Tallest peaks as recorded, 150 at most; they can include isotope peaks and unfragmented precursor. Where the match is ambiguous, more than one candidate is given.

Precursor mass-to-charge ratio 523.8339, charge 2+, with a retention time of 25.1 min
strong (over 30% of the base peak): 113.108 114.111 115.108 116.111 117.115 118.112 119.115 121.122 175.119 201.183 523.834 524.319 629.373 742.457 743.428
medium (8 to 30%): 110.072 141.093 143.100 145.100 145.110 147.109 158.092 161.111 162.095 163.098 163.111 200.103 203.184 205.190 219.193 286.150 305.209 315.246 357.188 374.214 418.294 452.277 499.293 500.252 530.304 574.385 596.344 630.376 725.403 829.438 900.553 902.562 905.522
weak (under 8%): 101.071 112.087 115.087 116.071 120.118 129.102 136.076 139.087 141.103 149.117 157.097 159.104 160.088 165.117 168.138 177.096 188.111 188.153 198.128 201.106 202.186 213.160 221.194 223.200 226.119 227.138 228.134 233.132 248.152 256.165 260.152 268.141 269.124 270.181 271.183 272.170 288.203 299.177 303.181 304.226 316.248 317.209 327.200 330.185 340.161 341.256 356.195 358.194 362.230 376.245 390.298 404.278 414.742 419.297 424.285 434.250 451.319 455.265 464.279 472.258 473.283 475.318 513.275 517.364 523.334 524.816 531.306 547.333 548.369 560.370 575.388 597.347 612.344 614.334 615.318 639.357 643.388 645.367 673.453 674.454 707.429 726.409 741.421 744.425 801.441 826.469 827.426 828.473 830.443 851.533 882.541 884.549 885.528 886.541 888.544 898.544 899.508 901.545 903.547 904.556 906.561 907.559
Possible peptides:
1. [iTRAQ8plex]-IVGVAQR [95%]
Mods: an iTRAQ 8-plex tag on the N-terminus
Formula: C39[13C]7H83N14[15N]O12
Calculated mass: 1045.6551 Da
Matched intensity: 50%
Cleavages seen: 6 of 6
Protein's organism: Homo sapiens
Precursor neutral mass: 1045.653 Da
Specificity: one end was not made by the enzyme
Matched peaks:
y1: 175.119
y2: 303.181
y3: 374.214
y4: 473.283
y5: 530.304
y6: 629.373
b1: 418.294
b2: 517.364
b3: 574.385
b4: 673.453
y1-NH3: 158.092
y2-NH3: 286.150
y3-NH3: 357.188
y5-NH3: 513.275
y6-NH3: 612.344
a1: 390.298
parent²⁺: 523.834
int GVA: 228.134
int VGV: 256.165
int VGVA: 327.200
int GVAQ: 356.195
imm. Q: 101.071
imm. R-NH3: 112.087
reporter: 113.108
reporter: 114.111
reporter: 115.108
reporter: 116.111
reporter: 117.115
reporter: 118.112
reporter: 119.115
reporter: 120.118
reporter: 121.122
y3-NH3 isotope: 358.194
b1 isotope: 419.297
y5 isotope: 531.306
b3 isotope: 575.388
y6 isotope: 630.376
b4 isotope: 674.454

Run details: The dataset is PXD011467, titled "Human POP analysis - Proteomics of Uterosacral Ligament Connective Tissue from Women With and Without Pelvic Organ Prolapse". The sample was obtained from Homo sapiens. Sample conditions: material: uterosacral ligament connective tissue. The peptides come from proteins digested with trypsin. MS/MS acquired on Q Exactive.